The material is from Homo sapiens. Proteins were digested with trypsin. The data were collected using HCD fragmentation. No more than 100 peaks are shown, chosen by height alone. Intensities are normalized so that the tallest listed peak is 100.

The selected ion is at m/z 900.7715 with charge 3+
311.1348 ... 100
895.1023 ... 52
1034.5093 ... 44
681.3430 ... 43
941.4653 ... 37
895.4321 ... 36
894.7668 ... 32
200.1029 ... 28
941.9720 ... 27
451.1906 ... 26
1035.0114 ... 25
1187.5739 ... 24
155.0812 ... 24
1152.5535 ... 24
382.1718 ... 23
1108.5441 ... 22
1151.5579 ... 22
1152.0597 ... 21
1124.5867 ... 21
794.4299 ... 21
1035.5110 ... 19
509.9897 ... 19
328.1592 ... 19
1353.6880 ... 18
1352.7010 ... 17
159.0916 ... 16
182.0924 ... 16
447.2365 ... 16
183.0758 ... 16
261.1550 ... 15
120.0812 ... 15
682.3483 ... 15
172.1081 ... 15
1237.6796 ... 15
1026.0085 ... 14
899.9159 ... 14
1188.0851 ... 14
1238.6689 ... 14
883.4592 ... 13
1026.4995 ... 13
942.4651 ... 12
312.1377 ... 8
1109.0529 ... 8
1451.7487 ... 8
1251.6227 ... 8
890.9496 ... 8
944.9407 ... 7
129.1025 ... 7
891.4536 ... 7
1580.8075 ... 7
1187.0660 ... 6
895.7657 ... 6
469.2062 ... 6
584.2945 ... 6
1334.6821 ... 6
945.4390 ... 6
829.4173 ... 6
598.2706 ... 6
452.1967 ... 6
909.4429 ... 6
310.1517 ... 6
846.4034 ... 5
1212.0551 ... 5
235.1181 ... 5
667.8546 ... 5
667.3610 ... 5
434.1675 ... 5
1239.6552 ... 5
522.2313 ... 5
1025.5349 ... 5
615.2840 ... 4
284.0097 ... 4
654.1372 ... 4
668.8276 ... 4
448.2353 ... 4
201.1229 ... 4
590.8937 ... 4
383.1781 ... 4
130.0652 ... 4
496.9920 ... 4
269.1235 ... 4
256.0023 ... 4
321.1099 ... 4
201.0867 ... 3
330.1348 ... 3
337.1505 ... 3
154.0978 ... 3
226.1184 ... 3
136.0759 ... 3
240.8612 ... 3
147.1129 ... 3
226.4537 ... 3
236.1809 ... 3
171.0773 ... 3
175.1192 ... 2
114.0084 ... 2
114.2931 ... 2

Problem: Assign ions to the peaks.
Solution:
- y1 +K, 147.1129
- y2 +N, 261.1550
- y3 +W, 447.2365
- y4 +H, 584.2945
- y5 +P, 681.3430
- y6 +L, 794.4299
- y7 +D, 909.4429
- y9 +SK, 1124.5867
- y10 +L, 1237.6796
- y11 +D, 1352.7010
- y12 +V, 1451.7487
- y13 +E, 1580.8075
- y15++ +AE, 890.9496
- y16++ +T, 941.4653
- y17++ +W, 1034.5093
- y19++ +SF, 1151.5579
- y20++ +A, 1187.0660
- b2 +QA, 200.1029
- b3 +Q, 328.1592
- y1-H2O, 129.1025
- y11-H2O, 1334.6821
- y11-H2O++, 667.8546
- y17-NH3++, 1026.0085
- b2-H2O, 182.0924
- b2-NH3, 183.0758
- b3-H2O, 310.1517
- b3-NH3, 311.1348
- b4-NH3, 382.1718
- b5-NH3, 469.2062
- b6-H2O, 615.2840
- b17-H2O++, 944.9407
- b21-NH3++, 1212.0551
- a2, 172.1081
- parent-H2O+++, 894.7668
- int AE, 201.0867
- int LS, 201.1229
- int PH, 235.1181
- int SFWT, 522.2313
- Imm-F, 120.0812
- Imm-W, 159.0916
- b3-NH3 13C, 312.1377
- b4-NH3 13C, 383.1781
- y5 13C, 682.3483
- y15++ 13C, 891.4536
- parent-H2O+++ 13C, 895.1023
- parent-H2O+++ 13C2, 895.4321
- parent-H2O+++ 13C3, 895.7657
- y16++ 13C, 941.9720
- b17-H2O++ 13C, 945.4390
- y17++ 13C, 1035.0114
- y17++ 13C2, 1035.5110
- y19++ 13C, 1152.0597
- y19++ 13C2, 1152.5535

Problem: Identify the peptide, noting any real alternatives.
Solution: {"QAQASFWTAEEVDLSKDLPHWNK": "firm, 99%"}

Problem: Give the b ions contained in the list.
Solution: b2 and b3.

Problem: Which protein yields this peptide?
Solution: Ribonucleoside-diphosphate reductase subunit M2 B (RRM2B, Q7LG56), residues 58 to 80.